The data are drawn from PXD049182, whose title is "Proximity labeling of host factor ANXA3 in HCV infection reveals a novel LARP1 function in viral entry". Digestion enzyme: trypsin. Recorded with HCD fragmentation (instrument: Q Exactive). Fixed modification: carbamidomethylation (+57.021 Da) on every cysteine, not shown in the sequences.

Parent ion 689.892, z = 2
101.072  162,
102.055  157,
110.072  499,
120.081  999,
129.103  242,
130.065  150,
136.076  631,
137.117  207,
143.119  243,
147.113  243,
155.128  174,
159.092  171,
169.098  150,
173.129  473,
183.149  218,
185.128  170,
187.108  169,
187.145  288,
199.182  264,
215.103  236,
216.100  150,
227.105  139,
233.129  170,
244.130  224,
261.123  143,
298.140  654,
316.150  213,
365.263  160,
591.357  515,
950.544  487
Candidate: VDTLPYVPEPIK[Label:13C(6)15N(2)]
P(correct): 99%
PTMs: a heavy SILAC label on K12 | Formula: C59[13C]6H103N11[15N]2O19 | Theoretical neutral mass: 1377.7635 Da | Intensity explained: 41% | Backbone bonds with an ion: 6 of 11 | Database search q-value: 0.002
Peak annotations: 155.128 y1, 365.263 y3, 591.357 y5, 950.544 y8, 215.103 b2, 316.150 b3, 137.117 y1-H2O, 298.140 b3-H2O, 187.108 a2, 102.055 Imm-E, 136.076 Imm-Y